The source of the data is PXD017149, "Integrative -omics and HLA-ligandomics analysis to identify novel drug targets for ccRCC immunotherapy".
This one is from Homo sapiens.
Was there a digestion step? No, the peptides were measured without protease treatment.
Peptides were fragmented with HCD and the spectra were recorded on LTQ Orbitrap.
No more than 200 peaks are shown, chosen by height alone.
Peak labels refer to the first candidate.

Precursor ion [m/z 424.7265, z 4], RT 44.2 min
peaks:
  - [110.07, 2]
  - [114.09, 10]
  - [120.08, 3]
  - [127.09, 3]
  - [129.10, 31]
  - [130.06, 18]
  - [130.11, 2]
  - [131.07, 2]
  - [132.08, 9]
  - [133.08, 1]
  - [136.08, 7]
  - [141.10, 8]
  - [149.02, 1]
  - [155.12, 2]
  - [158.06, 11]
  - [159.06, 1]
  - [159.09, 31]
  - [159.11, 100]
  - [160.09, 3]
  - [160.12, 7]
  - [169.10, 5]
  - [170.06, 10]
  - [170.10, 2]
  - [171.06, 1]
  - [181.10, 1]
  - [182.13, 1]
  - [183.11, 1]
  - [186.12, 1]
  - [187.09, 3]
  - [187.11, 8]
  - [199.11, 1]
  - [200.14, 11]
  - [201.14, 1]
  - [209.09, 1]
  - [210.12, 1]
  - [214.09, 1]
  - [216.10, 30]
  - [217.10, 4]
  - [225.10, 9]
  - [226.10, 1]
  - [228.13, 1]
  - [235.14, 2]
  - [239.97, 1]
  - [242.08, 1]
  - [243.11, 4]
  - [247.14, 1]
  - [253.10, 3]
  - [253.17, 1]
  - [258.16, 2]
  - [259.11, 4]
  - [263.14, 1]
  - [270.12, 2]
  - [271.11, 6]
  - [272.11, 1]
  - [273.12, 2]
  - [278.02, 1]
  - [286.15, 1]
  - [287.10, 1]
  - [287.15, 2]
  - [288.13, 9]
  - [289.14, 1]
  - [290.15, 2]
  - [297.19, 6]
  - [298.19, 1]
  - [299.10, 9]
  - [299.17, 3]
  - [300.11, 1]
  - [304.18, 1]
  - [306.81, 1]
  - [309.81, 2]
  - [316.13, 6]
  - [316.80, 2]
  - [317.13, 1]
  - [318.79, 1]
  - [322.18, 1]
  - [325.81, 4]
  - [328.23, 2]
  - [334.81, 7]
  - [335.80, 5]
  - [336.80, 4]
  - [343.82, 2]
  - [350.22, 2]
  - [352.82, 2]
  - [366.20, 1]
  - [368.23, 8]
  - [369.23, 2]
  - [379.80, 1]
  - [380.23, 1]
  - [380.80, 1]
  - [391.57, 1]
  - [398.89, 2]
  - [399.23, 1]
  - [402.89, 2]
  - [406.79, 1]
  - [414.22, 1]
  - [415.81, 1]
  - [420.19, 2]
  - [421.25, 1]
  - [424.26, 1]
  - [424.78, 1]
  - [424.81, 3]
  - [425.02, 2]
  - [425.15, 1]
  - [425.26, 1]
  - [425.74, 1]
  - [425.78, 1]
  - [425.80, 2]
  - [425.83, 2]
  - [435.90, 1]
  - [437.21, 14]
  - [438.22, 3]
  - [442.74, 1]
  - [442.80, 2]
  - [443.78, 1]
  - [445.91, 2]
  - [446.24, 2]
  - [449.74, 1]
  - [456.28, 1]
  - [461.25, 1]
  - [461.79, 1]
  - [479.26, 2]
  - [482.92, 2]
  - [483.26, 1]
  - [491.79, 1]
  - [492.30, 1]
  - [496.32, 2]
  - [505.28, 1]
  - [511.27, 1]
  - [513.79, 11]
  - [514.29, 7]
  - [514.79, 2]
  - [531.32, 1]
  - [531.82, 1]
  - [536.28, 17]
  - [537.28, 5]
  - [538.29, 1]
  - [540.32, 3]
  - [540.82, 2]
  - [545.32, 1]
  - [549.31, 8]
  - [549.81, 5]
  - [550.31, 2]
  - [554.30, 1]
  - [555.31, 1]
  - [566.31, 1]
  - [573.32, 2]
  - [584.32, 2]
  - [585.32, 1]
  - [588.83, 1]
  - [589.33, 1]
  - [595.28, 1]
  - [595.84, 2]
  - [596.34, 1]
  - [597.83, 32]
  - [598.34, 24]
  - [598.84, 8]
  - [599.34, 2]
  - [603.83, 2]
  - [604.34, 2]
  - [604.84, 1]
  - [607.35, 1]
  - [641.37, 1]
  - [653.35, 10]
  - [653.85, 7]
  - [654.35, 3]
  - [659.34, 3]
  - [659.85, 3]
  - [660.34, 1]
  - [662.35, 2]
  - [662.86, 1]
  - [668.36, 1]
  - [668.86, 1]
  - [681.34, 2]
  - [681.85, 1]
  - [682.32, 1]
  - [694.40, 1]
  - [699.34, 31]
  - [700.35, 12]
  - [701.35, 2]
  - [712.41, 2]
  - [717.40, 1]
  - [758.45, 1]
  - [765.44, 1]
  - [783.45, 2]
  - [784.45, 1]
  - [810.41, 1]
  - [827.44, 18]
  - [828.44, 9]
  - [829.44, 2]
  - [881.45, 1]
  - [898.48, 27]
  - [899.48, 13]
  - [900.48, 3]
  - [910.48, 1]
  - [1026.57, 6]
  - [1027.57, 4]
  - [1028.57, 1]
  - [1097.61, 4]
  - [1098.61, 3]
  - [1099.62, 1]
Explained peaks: y2 +RD 290.15, y3 +F 437.21, y4 +V 536.28, y5 +Y 699.34, y6 +K 827.44, y6(2+) 414.22, y7 +A 898.48, y7(2+) 449.74, y8 +K 1026.57, y8(2+) 513.79, y9 +A 1097.61, y9(2+) 549.31, y10(2+) +P 597.83, y10(3+) 398.89, y11(2+) +E 662.35, b2 +SV 187.11, y2-17 273.12, y3-17 420.19, y5-17 682.32, y6-17 810.41, y7-17 881.45, y8-17(2+) 505.28, y10-18(2+) 588.83, y11-18(2+) 653.35, b2-18 169.10, a2 159.11, internal AK 200.14, internal YV-28 235.14, internal VF 247.14, internal VW-28 258.16, internal YV 263.14, internal VW 286.15, internal WE-28 288.13, internal PAK 297.19, internal FR 304.18, internal WE 316.13, internal KAK 328.23, internal PAKA 368.23, internal PAKAK 496.32, internal YVFR 566.31, imm F 120.08, imm Y 136.08, imm W 159.09, imm W iso1 160.09, a2 iso1 160.12, internal AK iso1 201.14, internal WE-28 iso1 289.14, internal PAK iso1 298.19, internal WE iso1 317.13, internal PAKA iso1 369.23, y10(3+) iso1 399.23, y3 iso1 438.22, y8(2+) iso1 514.29, y8(2+) iso2 514.79, y4 iso1 537.28, y4 iso2 538.29, y9(2+) iso1 549.81, y9(2+) iso2 550.31, y10-18(2+) iso1 589.33, y10(2+) iso1 598.34, y10(2+) iso2 598.84, y10(2+) iso3 599.34, y11-18(2+) iso1 653.85, y11-18(2+) iso2 654.35, y11(2+) iso1 662.86, y5 iso1 700.35, y5 iso2 701.35, y6 iso1 828.44, y6 iso2 829.44, y7 iso1 899.48, y7 iso2 900.48, y8 iso1 1027.57, y8 iso2 1028.57, y9 iso1 1098.61, y9 iso2 1099.62
Peptide call: SVWEPAKAKYVFRD, probability 0.99
Mods: none
Theoretical neutral mass: 1694.8780 Da
Mass error: -0.7 ppm
Explained intensity: 62%
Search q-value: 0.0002